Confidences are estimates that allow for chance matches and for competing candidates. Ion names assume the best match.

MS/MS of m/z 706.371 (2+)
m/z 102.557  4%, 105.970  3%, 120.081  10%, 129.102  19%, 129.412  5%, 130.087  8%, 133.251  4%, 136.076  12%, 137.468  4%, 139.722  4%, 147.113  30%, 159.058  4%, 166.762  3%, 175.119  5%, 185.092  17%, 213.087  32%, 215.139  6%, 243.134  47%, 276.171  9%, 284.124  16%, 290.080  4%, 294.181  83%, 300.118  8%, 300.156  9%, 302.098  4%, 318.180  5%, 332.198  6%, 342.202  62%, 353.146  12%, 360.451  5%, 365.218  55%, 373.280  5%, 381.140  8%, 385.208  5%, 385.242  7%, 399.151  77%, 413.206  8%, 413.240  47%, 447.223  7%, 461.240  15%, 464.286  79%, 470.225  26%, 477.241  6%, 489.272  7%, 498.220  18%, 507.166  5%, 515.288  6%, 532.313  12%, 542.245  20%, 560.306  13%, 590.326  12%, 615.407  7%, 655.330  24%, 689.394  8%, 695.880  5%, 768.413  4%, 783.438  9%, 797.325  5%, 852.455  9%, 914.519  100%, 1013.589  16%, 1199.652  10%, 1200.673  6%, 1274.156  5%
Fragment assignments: 147.113 y1 +K | 373.280 y3 +II | 615.407 y5 +IE | 914.519 y8 +PSD | 1013.589 y9 +V | 1199.652 y11 +AD | 213.087 b2 +PD | 284.124 b3 +A | 399.151 b4 +D | 498.220 b5 +V | 797.325 b8 +PSD | 129.102 y1-H2O | 130.087 y1-NH3 | 381.140 b4-H2O | 185.092 a2 | 470.225 a5 | 300.118 int(PSD) | 302.098 int(DAD) | 413.206 int(PSDI) | 542.245 int(PSDIE) | 655.330 int(PSDIEI)
Candidate: PDADVPSDIEIIK
Confidence: high
Competing matches: none found
Theoretical neutral mass: 1410.7242 Da
Explained intensity: 42%
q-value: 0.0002

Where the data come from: Organism: Nitrososphaera viennensis EN76. The study characterises the membrane protein complexes of the ammonia-oxidizing archaeon Nitrososphaera viennensis to determine the subunit composition of the ammonia monooxygenase (AMO) complex. Membrane proteins from bioreactor-grown cells were separated by blue native PAGE, and gel bands were analysed by proteomics. The main AMO band was further resolved by SDS-Tricine-PAGE, and an AmoC band was digested with trypsin, chymotrypsin or GluC to distinguish AmoC homologs. Membrane fractions were isolated by ultracentrifugation, solubilised with DDM and separated by 3-12% BN-PAGE or 15% SDS-Tricine-PAGE. Gel bands were reduced, alkylated and digested with trypsin, chymotrypsin or GluC, then desalted on C18 StageTips. Analysis by nanoLC-MS/MS on a Q Exactive HF-X with HCD. The sample: strain: EN76; material: membrane fraction; medium: freshwater medium with ammonium chloride and pyruvate; setting: continuous bioreactor culture; extract: n-dodecyl-beta-D-maltoside solubilised membrane proteins, gel bands. Protease used: trypsin. Charge deconvolution was applied to those fragments whose charge was readable.